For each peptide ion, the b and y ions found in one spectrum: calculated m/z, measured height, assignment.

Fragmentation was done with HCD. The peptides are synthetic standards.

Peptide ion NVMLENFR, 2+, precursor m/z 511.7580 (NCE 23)
* peak(214.119, 41) (b2)
* peak(345.159, 13) (b3)
* peak(405.202, 6) (y6++)
* peak(436.230, 4) (y3)
* peak(454.737, 3) (y7++)
* peak(458.243, 2) (b4)
* peak(565.273, 16) (y4)
* peak(678.357, 31) (y5)
* peak(809.397, 100) (y6)

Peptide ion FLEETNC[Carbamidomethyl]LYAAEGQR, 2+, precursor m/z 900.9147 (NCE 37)
* peak(175.119, 35) (y1)
* peak(261.160, 65) (b2)
* peak(303.178, 5) (y2)
* peak(360.199, 81) (y3)
* peak(390.202, 18) (b3)
* peak(489.242, 30) (y4)
* peak(519.245, 5) (b4)
* peak(560.279, 52) (y5)
* peak(631.316, 87) (y6)
* peak(734.336, 3) (b6)
* peak(794.379, 100) (y7)
* peak(894.366, 2) (b7)
* peak(907.463, 52) (y8)
* peak(1067.494, 45) (y9)
* peak(1181.537, 45) (y10)
* peak(1282.584, 43) (y11)
* peak(1411.627, 25) (y12)
* peak(1540.670, 21) (y13)

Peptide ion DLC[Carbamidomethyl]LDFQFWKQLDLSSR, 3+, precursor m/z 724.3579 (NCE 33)
* peak(175.119, 35) (y1)
* peak(229.118, 51) (b2)
* peak(262.151, 5) (y2)
* peak(349.183, 23) (y3)
* peak(389.149, 92) (b3)
* peak(462.267, 80) (y4)
* peak(473.769, 17) (y8++)
* peak(566.809, 5) (y9++)
* peak(577.294, 55) (y5)
* peak(640.343, 18) (y10++)
* peak(690.378, 45) (y6)
* peak(704.373, 15) (y11++)
* peak(777.907, 57) (y12++)
* peak(818.437, 91) (y7)
* peak(835.420, 96) (y13++)
* peak(891.962, 82) (y14++)
* peak(946.532, 65) (y8)
* peak(971.978, 100) (y15++)
* peak(1132.611, 58) (y9)
* peak(1279.679, 44) (y10)

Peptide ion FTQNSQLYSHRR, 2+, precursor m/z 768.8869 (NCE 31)
* peak(175.119, 100) (y1)
* peak(249.123, 14) (b2)
* peak(377.182, 7) (b3)
* peak(468.279, 11) (y3)
* peak(480.262, 9) (y7++)
* peak(523.778, 12) (y8++)
* peak(555.311, 10) (y4)
* peak(578.257, 8) (b5)
* peak(580.800, 9) (y9++)
* peak(644.829, 23) (y10++)
* peak(681.831, 7) (b11++)
* peak(695.353, 23) (y11++)
* peak(718.374, 13) (y5)
* peak(819.400, 9) (b7)
* peak(831.458, 7) (y6)
* peak(982.463, 7) (b8)
* peak(1362.655, 30) (b11)

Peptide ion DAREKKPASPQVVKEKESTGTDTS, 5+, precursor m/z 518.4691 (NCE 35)
* peak(106.050, 100) (y1)
* peak(187.071, 2) (b2)
* peak(207.098, 10) (y2)
* peak(343.172, 3) (b3)
* peak(360.865, 5) (b10+++)
* peak(364.706, 61) (b6++)
* peak(403.551, 14) (b11+++)
* peak(413.233, 5) (b7++)
* peak(436.574, 4) (b12+++)
* peak(448.751, 7) (b8++)
* peak(472.215, 9) (b4)
* peak(492.267, 25) (b9++)
* peak(540.793, 5) (b10++)
* peak(555.309, 3) (b15+++)
* peak(598.007, 3) (b16+++)
* peak(600.310, 24) (b5)
* peak(604.823, 34) (b11++)
* peak(641.022, 5) (b17+++)
* peak(654.357, 29) (b12++)
* peak(670.032, 3) (b18+++)
* peak(703.715, 4) (b19+++)
* peak(703.891, 12) (b13++)
* peak(722.722, 6) (b20+++)
* peak(728.405, 21) (b6)
* peak(756.405, 7) (b21+++)
* peak(767.939, 1) (b14++)
* peak(794.747, 14) (b22+++)
* peak(828.429, 6) (b23+++)
* peak(832.460, 1) (b15++)
* peak(896.495, 1) (b8)
* peak(983.527, 2) (b9)

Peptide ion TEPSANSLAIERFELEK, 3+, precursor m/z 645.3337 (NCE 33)
* peak(147.113, 25) (y1)
* peak(231.098, 59) (b2)
* peak(276.155, 14) (y2)
* peak(389.239, 17) (y3)
* peak(411.229, 1) (y6++)
* peak(518.282, 4) (y4)
* peak(532.293, 1) (y8++)
* peak(567.811, 7) (y9++)
* peak(624.353, 6) (y10++)
* peak(665.350, 4) (y5)
* peak(667.869, 15) (y11++)
* peak(724.891, 25) (y12++)
* peak(760.409, 41) (y13++)
* peak(803.925, 81) (y14++)
* peak(821.452, 11) (y6)
* peak(852.452, 100) (y15++)
* peak(950.494, 15) (y7)
* peak(1063.578, 17) (y8)
* peak(1134.615, 32) (y9)
* peak(1247.699, 10) (y10)
* peak(1334.731, 9) (y11)
* peak(1448.774, 5) (y12)
* peak(1519.812, 3) (y13)
* peak(1606.844, 1) (y14)

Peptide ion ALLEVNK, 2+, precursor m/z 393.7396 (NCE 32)
* peak(147.113, 20) (y1)
* peak(185.128, 45) (b2)
* peak(261.156, 72) (y2)
* peak(298.213, 2) (b3)
* peak(301.679, 4) (y5++)
* peak(360.224, 56) (y3)
* peak(489.267, 50) (y4)
* peak(602.351, 100) (y5)
* peak(715.435, 7) (y6)

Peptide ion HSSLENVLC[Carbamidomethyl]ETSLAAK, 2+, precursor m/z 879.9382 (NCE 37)
* peak(147.113, 38) (y1)
* peak(218.150, 42) (y2)
* peak(225.098, 100) (b2)
* peak(289.187, 44) (y3)
* peak(312.130, 17) (b3)
* peak(402.271, 19) (y4)
* peak(425.214, 14) (b4)
* peak(440.730, 10) (b8++)
* peak(489.303, 19) (y5)
* peak(520.745, 4) (b9++)
* peak(554.257, 23) (b5)
* peak(585.266, 6) (b10++)
* peak(590.351, 16) (y6)
* peak(668.300, 33) (b6)
* peak(719.393, 7) (y7)
* peak(767.368, 57) (b7)
* peak(879.424, 16) (y8)
* peak(880.452, 59) (b8)
* peak(992.508, 13) (y9)
* peak(1040.483, 13) (b9)
* peak(1091.577, 5) (y10)
* peak(1169.526, 10) (b10)
* peak(1205.620, 5) (y11)
* peak(1270.573, 2) (b11)
* peak(1334.662, 3) (y12)
* peak(1357.605, 5) (b12)
* peak(1534.778, 3) (y14)
* peak(1621.810, 2) (y15)

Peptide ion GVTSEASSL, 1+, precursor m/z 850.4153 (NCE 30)
* peak(157.097, 38) (b2)
* peak(219.134, 37) (y2)
* peak(258.145, 100) (b3)
* peak(306.166, 27) (y3)
* peak(345.177, 37) (b4)
* peak(377.203, 17) (y4)
* peak(474.219, 62) (b5)
* peak(545.257, 79) (b6)
* peak(593.278, 19) (y6)
* peak(632.289, 54) (b7)
* peak(694.325, 20) (y7)
* peak(719.321, 13) (b8)

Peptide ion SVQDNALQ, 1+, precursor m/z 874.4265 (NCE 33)
* peak(147.076, 23) (y1)
* peak(187.108, 16) (b2)
* peak(260.160, 28) (y2)
* peak(315.166, 21) (b3)
* peak(430.193, 9) (b4)
* peak(544.236, 16) (b5)
* peak(615.273, 100) (b6)

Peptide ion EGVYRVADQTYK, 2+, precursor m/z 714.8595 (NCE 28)
* peak(147.113, 38) (y1)
* peak(310.176, 38) (y2)
* peak(539.282, 62) (y4)
* peak(650.338, 38) (y11++)
* peak(890.437, 100) (b8)
* peak(1018.495, 12) (b9)
* peak(1119.543, 38) (b10)
* peak(1282.606, 25) (b11)

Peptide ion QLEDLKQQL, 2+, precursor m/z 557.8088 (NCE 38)
* peak(132.102, 50) (y1)
* peak(242.150, 100) (b2)
* peak(260.160, 19) (y2)
* peak(371.193, 56) (b3)
* peak(388.219, 16) (y3)
* peak(428.232, 3) (b7++)
* peak(492.261, 12) (b8++)
* peak(516.314, 59) (y4)
* peak(599.304, 12) (b5)
* peak(629.398, 22) (y5)
* peak(727.398, 34) (b6)
* peak(744.425, 19) (y6)
* peak(855.457, 22) (b7)
* peak(873.468, 12) (y7)